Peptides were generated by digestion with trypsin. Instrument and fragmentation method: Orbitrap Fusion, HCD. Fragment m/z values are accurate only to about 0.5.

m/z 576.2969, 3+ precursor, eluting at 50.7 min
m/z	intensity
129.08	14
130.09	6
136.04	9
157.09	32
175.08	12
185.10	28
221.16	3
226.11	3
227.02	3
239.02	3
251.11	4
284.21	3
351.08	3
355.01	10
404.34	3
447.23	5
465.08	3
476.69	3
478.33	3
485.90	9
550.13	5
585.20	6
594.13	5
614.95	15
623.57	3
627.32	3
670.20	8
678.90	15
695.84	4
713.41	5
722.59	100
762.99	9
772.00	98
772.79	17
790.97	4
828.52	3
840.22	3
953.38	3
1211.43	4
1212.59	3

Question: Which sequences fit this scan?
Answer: ALVSQEEYSRFLER
Conf.: confident
Alternatives: nothing close

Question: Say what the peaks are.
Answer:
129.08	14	unknown
130.09	6	unknown
136.04	9	imm. Y
157.09	32	a2 or y1-H2O
175.08	12	y1
185.10	28	b2
221.16	3	unknown
226.11	3	unknown
227.02	3	unknown
239.02	3	unknown
251.11	4	unknown
284.21	3	b3
351.08	3	unknown
355.01	10	unknown
404.34	3	unknown
447.23	5	unknown
465.08	3	unknown
476.69	3	unknown
478.33	3	unknown
485.90	9	y7 2+
550.13	5	unknown
585.20	6	unknown
594.13	5	unknown
614.95	15	y9 2+
623.57	3	unknown
627.32	3	unknown
670.20	8	unknown
678.90	15	y10 2+
695.84	4	unknown
713.41	5	y11-H2O 2+
722.59	100	y11 2+
762.99	9	y12-H2O 2+
772.00	98	y12 2+
772.79	17	unknown
790.97	4	unknown
828.52	3	y13 2+
840.22	3	unknown
953.38	3	unknown
1211.43	4	unknown
1212.59	3	unknown

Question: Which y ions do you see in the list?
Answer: y1, y7, y9, y10, y11, y12 and y13.